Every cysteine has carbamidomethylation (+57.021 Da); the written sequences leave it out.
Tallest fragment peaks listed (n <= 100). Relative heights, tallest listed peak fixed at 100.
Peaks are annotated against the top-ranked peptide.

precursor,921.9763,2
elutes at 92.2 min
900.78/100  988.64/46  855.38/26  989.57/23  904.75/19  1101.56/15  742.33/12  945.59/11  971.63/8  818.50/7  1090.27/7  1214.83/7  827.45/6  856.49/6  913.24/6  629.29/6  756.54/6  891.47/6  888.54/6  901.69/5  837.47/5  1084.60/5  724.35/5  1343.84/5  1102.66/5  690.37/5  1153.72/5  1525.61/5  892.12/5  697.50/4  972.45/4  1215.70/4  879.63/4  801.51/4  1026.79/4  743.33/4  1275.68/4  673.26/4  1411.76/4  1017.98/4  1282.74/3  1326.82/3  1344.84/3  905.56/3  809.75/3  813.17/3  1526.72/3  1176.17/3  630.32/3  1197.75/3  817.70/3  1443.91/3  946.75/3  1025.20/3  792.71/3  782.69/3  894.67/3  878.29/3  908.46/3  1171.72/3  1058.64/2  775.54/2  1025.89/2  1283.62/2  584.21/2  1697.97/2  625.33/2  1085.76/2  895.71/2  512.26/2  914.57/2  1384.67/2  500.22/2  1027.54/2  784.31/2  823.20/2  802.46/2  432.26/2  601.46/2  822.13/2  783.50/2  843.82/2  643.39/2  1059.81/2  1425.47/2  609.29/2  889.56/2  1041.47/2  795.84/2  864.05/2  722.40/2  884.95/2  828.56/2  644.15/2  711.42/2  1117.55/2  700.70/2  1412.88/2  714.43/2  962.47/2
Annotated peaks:
432.26	y_3 +NK[Carbamyl]K
690.37	y_5 +EE
818.50	y_6 +Q
988.64	y_8 +GL
1101.56	y_9 +I
1214.83	y_10 +I
1343.84	y_11 +E
500.22	b_5
629.29	b_6 +E
742.33	b_7 +I
855.38	b_8 +I
1153.72	b_11 +GLQ
1282.74	b_12 +E
1411.76	b_13 +E
801.51	y_6-NH3
914.57	y_7-NH3
971.63	y_8-NH3
1084.60	y_9-NH3
1197.75	y_10-NH3
1326.82	y_11-NH3
724.35	b_7-H2O
837.47	b_8-H2O
601.46	a_6
630.32	b_6+i
743.33	b_7+i
802.46	y_6-NH3+i
856.49	b_8+i
972.45	y_8-NH3+i
989.57	y_8+i
1085.76	y_9-NH3+i
1102.66	y_9+i
1215.70	y_10+i
1283.62	b_12+i
1344.84	y_11+i
1412.88	b_13+i
Candidate: VGDEVEIIGLQEENK[Carbamyl]K
Assignment confidence: moderate, 80%
Not ruled out: VGDEVEIIGLQEENKK[Carbamyl] [very weak, 10%]
Too few site-determining ions to place the modification firmly.
Protein match: Elongation factor Tu (tuf, P33166); Residues: 240-255; Species: Bacillus subtilis; Observed mass: 1841.938 Da

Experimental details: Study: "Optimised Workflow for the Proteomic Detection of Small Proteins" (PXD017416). Sampled organism(s): Bacillus subtilis subsp. subtilis str. 168. The sample: strain: 168 trp+; material: cells; extract: Lys-C digest; method: LTQ Orbitrap Elite, CID. These are CID spectra. Expect fragment mass errors of up to 0.5 m/z.